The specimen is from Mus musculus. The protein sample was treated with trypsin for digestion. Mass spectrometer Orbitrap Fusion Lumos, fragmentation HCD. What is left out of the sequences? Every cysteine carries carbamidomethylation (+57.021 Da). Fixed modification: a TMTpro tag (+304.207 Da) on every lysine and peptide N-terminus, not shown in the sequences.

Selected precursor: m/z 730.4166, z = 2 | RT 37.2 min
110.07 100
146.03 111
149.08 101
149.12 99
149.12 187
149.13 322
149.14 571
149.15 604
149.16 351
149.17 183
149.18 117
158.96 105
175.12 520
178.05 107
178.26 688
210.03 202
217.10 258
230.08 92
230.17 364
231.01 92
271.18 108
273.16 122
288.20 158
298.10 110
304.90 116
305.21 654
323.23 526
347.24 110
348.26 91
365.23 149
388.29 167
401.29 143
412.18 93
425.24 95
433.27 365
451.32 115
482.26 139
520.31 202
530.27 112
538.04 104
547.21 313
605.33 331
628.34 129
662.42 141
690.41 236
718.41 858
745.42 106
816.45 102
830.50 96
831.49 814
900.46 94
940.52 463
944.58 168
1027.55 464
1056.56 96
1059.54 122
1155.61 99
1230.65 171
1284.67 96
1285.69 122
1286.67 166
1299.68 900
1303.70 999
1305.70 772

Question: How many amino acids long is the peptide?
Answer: 11 residues in total.

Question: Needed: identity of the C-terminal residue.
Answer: That is arginine (R).

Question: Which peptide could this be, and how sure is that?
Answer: QSPGAANELLR
Confidence: 99%
Alternative assignments: -

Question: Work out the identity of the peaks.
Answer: 305.21 whole tag, 175.12 y(1), 1027.55 y(10), 940.52 y(9), 433.27 b(1), 520.31 b(2), 288.20 y(2), 401.29 y(3), 1059.54 b(8), 271.18 y(2)-NH3, 745.42 b(5), 816.45 b(6), 1155.61 b(9)-NH3

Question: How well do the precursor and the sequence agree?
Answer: Calculated m/z: 730.4130; error: +4.9 ppm.